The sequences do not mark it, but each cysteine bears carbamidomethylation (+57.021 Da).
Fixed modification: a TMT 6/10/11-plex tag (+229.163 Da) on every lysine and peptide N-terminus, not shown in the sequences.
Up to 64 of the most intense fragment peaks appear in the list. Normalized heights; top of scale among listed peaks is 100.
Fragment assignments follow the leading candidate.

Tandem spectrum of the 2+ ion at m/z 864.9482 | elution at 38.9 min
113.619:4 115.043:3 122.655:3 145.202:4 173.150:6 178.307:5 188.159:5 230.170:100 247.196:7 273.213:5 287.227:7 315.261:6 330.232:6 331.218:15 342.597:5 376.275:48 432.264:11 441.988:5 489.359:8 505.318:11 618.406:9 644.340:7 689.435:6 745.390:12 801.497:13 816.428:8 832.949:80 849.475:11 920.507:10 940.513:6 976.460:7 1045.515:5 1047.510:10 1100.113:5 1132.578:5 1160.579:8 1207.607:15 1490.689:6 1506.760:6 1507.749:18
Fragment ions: y1 (376.275); y2 (505.318); y3 (618.406); y4 (689.435); y5 (849.475); y6 (920.507); b1 (331.218); b2 (432.264); y8-H2O (1132.578); b4-CH4SO (644.340); b5-CH4SO (745.390); b6-CH4SO (816.428); b7-CH4SO (976.460); b9-CH4SO (1160.579); parent-CH4SO^2+ (832.949); whole tag (230.170)
Ranking: {"TTM(ox)ETACALEK": "99%"}
Chemical formula: C66[13C]8H127N15[15N]2O25S2
Calculated mass: 1727.8840 Da
Mass error: -1.2 ppm
Intensity explained: 68%
Bonds covered: 8 of 10
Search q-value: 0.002
From protein: F-box only protein 22 (Fbxo22, Q78JE5)
Protein positions: 126-136
Observed mass: 1727.882 Da
Stretches of unproven order: M3-T5

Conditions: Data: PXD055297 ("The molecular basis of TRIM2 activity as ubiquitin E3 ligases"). The study's record names Homo sapiens and Mus musculus. Sample details: method: TMT isobaric labelling, high pH reversed-phase fractionation, nanoLC-MS/MS DDA; fraction: fraction 10. Digest: trypsin. Fragmentation = HCD.